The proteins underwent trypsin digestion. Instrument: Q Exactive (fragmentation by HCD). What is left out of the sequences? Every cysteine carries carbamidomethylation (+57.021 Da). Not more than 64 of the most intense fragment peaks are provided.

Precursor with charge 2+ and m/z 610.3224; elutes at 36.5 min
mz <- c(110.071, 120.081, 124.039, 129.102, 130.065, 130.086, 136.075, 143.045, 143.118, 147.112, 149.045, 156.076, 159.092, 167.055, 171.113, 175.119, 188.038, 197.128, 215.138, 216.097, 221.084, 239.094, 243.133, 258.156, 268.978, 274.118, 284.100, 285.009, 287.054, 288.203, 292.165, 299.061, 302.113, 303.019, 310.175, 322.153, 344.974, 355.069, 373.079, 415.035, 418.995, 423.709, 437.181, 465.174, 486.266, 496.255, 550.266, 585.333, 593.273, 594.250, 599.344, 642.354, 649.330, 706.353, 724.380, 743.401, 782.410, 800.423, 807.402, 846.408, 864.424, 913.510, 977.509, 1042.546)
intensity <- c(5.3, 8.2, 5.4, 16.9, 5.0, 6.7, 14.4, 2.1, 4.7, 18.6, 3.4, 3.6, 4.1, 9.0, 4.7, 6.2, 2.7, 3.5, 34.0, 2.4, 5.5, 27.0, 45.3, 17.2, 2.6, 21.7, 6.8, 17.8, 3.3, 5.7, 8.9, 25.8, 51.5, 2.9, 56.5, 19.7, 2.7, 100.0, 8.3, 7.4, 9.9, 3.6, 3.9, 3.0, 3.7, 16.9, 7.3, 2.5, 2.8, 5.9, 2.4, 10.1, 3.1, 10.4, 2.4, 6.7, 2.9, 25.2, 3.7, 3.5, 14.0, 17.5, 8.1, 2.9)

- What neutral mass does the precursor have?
  Mass (neutral) 1218.630 Da, computed as (m/z − 1.00728) × 2.

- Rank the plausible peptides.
  1. IEIGTGVIDM[Oxidation]R (secure)

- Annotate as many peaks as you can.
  {"b2": 243.133, "a2": 215.138, "y8-CH4SO": 800.423, "y2": 322.153, "y9-CH4SO": 913.510, "y2-CH4SO": 258.156, "y8": 864.424, "y6": 706.353, "y6-CH4SO": 642.354, "y9": 977.509, "y4": 550.266, "y7-CH4SO": 743.401, "y1": 175.119, "y3": 437.181, "y4-CH4SO": 486.266, "y7": 807.402, "y8-H2O^2": 423.709, "y8-H2O": 846.408, "y5": 649.330, "y10-CH4SO": 1042.546, "y5-CH4SO": 585.333, "internal-GTG": 216.097}

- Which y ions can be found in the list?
  y1, y2, y3, y4, y5, y6, y7, y8 and y9.

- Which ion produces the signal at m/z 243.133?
  m/z: 243.133 | Ion: b2 | Description: the first 2 residues (IE), charge 1+

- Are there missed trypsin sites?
  None present.

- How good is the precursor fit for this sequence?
  Expected m/z 610.3212; deviation +2.0 ppm.